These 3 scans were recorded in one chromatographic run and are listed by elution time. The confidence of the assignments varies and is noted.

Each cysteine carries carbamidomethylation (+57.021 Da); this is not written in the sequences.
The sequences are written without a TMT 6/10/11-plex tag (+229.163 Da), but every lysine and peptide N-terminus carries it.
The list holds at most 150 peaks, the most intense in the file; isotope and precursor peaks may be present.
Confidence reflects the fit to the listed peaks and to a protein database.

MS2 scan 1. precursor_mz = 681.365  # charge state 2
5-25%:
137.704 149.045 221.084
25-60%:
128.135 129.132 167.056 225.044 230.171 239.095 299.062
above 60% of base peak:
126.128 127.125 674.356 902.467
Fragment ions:
902.467	b(6)
126.128	reporter ion
674.356	b(4)
127.125	reporter ion
230.171	cleaved tag
129.132	reporter ion
128.135	reporter ion
Possible identities:
1. TEVDIDVGTAL (low, 50%)

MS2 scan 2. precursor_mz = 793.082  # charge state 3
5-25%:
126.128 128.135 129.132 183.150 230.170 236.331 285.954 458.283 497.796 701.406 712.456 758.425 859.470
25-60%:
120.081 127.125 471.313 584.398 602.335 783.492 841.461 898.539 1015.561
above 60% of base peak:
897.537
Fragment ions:
1015.561	b(9)
127.125	reporter ion
602.335	b(4)
841.461	b(7)-H2O
120.081	imm F
128.135	reporter ion
758.425	b(6)
701.406	b(5)
859.470	b(7)
458.283	b(2)
129.132	reporter ion
230.170	cleaved tag
126.128	reporter ion
Possible identities:
1. VEGSVGTVGISNFAQEALGDVV (fairly high, 90%)
Mods: only the fixed ones; Calculated mass: 2376.2376 Da; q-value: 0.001; Source protein: Glycine cleavage system H protein (gcshb, Q6DGX4); Residues whose order the peaks leave open: V1-E2, G3-S4, V8-G9, I10-V22

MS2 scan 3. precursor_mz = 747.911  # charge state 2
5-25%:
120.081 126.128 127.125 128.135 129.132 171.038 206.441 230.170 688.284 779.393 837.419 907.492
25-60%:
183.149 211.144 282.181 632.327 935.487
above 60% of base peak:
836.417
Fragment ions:
836.417	b(6)
211.144	PI internal
935.487	b(7)
183.149	PI-CO internal
282.181	PIA internal
632.327	b(4)
907.492	a(7)
779.393	b(5)
837.419	b(6) isotope
129.132	reporter ion
120.081	imm F
126.128	reporter ion
128.135	reporter ion
230.170	cleaved tag
127.125	reporter ion
Possible identities:
1. MVGDFGVPIAIF (fairly high, 90%)
Mods: only the fixed ones; Calculated mass: 1493.8155 Da; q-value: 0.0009; Source protein: Anion exchange protein (slc4a1a, Q7ZZJ7); Residues whose order the peaks leave open: M1-D4, P8-F12

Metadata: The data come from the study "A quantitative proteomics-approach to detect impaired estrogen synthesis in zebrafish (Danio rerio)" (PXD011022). The specimen is from Danio rerio. Sample conditions: material: liver; time: 21 days exposure. The digest was prepared with trypsin. Measured on Q Exactive.